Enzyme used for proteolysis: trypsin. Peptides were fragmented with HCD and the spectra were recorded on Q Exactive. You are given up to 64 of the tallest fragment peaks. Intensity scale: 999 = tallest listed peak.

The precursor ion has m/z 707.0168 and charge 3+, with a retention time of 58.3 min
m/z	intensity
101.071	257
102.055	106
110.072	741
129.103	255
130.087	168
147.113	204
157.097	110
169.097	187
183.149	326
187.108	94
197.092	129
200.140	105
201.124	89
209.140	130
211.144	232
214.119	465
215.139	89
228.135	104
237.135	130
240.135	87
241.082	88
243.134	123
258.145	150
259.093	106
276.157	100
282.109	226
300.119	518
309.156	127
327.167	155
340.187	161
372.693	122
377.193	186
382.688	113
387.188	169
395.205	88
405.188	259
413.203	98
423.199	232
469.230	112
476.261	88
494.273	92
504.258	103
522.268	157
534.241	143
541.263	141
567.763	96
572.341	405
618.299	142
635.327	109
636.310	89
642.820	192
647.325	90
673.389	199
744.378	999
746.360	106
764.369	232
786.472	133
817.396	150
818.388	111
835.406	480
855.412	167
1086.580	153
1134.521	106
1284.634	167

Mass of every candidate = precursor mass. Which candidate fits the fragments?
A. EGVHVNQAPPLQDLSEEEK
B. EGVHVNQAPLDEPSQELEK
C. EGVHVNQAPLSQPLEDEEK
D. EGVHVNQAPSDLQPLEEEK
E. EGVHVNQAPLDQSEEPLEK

D, EGVHVNQAPSDLQPLEEEK. For the b and y ions, the match counts are 11 for A, 10 for B, 10 for C, 16 for D and 12 for E.

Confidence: 99%
Assignments:
m/z 147.113: y(1)
m/z 276.157: y(2)
m/z 534.241: y(4)
m/z 647.325: y(5)
m/z 744.378: y(6)
m/z 372.693: y(6)++
m/z 1284.634: y(11)
m/z 642.820: y(11)++
m/z 423.199: b(4)
m/z 522.268: b(5)
m/z 636.310: b(6)
m/z 764.369: b(7)
m/z 382.688: b(7)++
m/z 835.406: b(8)
m/z 1134.521: b(11)
m/z 567.763: b(11)++
m/z 129.103: y(1)-H2O
m/z 130.087: y(1)-NH3
m/z 387.188: y(3)-H2O
m/z 855.412: y(7)-NH3
m/z 405.188: b(4)-H2O
m/z 504.258: b(5)-H2O
m/z 618.299: b(6)-H2O
m/z 746.360: b(7)-H2O
m/z 817.396: b(8)-H2O
m/z 818.388: b(8)-NH3
m/z 102.055: a(1)
m/z 258.145: a(3)
m/z 395.205: a(4)
m/z 494.273: a(5)
m/z 157.097: GV internal
m/z 169.097: AP internal
m/z 183.149: PL-CO internal
m/z 209.140: VH-CO internal
m/z 211.144: PL internal
m/z 215.139: LE-CO internal
m/z 237.135: VH internal
m/z 241.082: EE-H2O internal
m/z 243.134: LE internal
m/z 259.093: EE internal
m/z 282.109: PSD-H2O internal
m/z 300.119: PSD internal
m/z 340.187: PLE internal
m/z 413.203: PSDL internal
m/z 469.230: PLEE internal
m/z 541.263: PSDLQ internal
m/z 101.071: imm. Q
m/z 110.072: imm. H
Likely interfering peptide: VNLGNELTPTQVK (2+, m/z 706.89): b(2) 214.119, y(5) 572.341, y(6) 673.389, y(7) 786.472, y(10) 1086.580